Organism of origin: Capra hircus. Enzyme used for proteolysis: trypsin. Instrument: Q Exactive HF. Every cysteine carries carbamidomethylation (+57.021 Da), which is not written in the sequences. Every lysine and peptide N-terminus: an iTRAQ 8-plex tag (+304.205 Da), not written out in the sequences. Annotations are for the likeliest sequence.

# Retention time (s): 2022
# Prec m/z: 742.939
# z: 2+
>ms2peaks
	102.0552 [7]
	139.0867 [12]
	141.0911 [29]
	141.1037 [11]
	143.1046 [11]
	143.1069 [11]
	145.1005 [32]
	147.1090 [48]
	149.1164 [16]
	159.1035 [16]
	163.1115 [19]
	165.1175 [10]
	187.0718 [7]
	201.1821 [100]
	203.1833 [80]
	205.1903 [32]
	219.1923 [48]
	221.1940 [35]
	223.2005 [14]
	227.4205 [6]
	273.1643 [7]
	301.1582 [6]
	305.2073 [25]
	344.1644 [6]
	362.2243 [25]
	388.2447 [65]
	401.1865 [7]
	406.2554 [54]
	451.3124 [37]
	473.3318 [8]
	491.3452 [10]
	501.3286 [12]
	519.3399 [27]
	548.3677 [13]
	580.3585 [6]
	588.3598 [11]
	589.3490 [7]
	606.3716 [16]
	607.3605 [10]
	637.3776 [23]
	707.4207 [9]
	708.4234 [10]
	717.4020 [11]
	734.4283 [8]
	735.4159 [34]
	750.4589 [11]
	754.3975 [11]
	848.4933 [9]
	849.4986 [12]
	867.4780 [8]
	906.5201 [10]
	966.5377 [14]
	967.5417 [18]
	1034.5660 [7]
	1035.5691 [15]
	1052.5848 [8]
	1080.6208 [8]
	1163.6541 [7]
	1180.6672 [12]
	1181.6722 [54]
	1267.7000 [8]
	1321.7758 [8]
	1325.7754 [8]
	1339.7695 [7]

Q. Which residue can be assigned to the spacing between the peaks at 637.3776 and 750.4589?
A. Observed 113.0813, residue mass 113.0841, matched to leucine or isoleucine (L/I).

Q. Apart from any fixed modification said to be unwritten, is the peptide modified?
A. No.

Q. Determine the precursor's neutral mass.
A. By the relation M = (m/z − 1.00728) × 2, M is 1483.863 Da.

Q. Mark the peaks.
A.
451.3124 y1+ +K
580.3585 y2+ +E
637.3776 y3+ +G
750.4589 y4+ +L
966.5377 y6+ +SE
406.2554 b1+ +T
519.3399 b2+ +I
606.3716 b3+ +S
735.4159 b4+ +E
848.4933 b5+ +L
1034.5660 b7+ +GE
501.3286 b2-H2O+
588.3598 b3-H2O+
717.4020 b4-H2O+
491.3452 a2+
707.4207 a4+
734.4283 p-NH3++
102.0552 immonium E

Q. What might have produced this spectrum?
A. TISELGEK [99%]

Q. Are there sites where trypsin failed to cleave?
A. Missed cleavages: none.

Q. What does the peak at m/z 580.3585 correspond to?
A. m/z 580.3585 corresponds to y2+, i.e. the last 2 residues (EK), charge 1+.